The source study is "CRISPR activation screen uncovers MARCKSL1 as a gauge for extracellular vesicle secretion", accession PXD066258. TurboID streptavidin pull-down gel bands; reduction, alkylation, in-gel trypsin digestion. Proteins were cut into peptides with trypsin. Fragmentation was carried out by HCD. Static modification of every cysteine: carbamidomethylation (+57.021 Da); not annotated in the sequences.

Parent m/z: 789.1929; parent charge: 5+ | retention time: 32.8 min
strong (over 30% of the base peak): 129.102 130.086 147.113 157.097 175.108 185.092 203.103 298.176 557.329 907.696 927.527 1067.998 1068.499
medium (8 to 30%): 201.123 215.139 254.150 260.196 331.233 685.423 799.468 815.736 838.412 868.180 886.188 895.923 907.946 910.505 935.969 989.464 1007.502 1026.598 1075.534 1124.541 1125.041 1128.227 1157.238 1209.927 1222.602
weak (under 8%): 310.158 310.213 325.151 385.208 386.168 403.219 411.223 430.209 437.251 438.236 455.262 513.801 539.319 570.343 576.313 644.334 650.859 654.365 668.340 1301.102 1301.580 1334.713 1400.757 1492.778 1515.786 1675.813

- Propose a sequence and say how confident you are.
  TTLSASGTGFGDKFKPVIGTWDCDTCLVQNKPEAIK (prob. 0.99)

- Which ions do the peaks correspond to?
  {"129.102": "y1-H2O", "130.086": "y1-NH3", "147.113": "y1", "175.108": "a2", "185.092": "b2-H2O", "201.123": "LS internal", "203.103": "b2", "215.139": "TL internal", "260.196": "y2", "298.176": "b3-H2O", "310.213": "PVI internal", "331.233": "y3", "385.208": "b4-H2O", "403.219": "b4", "411.223": "PEAI internal", "455.262": "y8-H2O++", "513.801": "y9++", "539.319": "y5-H2O", "557.329": "y5", "570.343": "y10++", "654.365": "PVIGTW internal", "685.423": "y6", "799.468": "y7", "838.412": "y14++", "895.923": "y15++", "910.505": "y8-NH3", "927.527": "y8", "1026.598": "y9", "1067.998": "y18++", "1068.499": "y18++ 13C", "1124.541": "y19++", "1125.041": "y19++ 13C", "1222.602": "y21++", "1400.757": "y12", "1515.786": "y13", "1675.813": "y14"}

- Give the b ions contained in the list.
  b2 and b4.

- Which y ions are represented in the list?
  y1, y2, y3, y5, y6, y7, y8, y9, y10, y12, y13, y14, y15, y18, y19 and y21.

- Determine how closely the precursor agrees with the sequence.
  That is an error of -1.5 ppm, since the calculated m/z is 789.1941.

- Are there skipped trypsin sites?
  The peptide has 1, after K13.